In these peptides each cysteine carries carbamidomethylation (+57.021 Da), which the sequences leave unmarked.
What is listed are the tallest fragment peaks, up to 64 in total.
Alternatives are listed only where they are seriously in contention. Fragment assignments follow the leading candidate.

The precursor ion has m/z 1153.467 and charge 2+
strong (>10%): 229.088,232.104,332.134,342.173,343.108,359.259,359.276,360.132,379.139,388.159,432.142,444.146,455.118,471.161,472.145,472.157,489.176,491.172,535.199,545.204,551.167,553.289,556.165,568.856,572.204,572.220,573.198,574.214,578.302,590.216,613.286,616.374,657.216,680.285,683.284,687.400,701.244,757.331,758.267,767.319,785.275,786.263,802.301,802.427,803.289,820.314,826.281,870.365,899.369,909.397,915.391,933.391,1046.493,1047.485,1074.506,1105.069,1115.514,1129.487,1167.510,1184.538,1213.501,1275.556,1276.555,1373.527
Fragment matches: 802.301: b7-H2O, 489.176: b4, 820.314: b7, 360.132: b3, 472.145: b4-NH3, 687.400: y6, 573.198: b5-NH3, 359.259: y3, 1373.527: y11, 915.391: b8-H2O, 572.220: b5-H2O, 1046.493: y9, 802.427: y7, 616.374: y5, 343.108: b3-NH3, 590.216: b5, 933.391: b8, 1275.556: y11-H3PO4, 332.134: a3, 803.289: b7-NH3, 471.161: b4-H2O, 1213.501: y10, 909.397: y15^2, 1115.514: y10-H3PO4, 701.244: b6-H2O
First choice: NNMETETLCS[Phospho]DEDAQELVK
Confidence: 0.99
Modifications: phosphorylation on S10
Elemental formula: C88H145N24O42PS2
Calculated mass: 2304.9127 Da
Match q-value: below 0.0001
Source protein: Rap guanine nucleotide exchange factor 6 (RAPGEF6, Q8TEU7)
Protein positions: 832-850
Measured neutral mass: 2304.919 Da
Residues whose order the peaks leave open: N1-M3, E6-T7, D11-E12, Q15-E16, L17-K19

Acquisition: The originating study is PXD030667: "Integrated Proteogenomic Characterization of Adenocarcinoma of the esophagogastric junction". Sample origin: Homo sapiens. Digestion was done with trypsin. For these measurements the instrument was autoflex.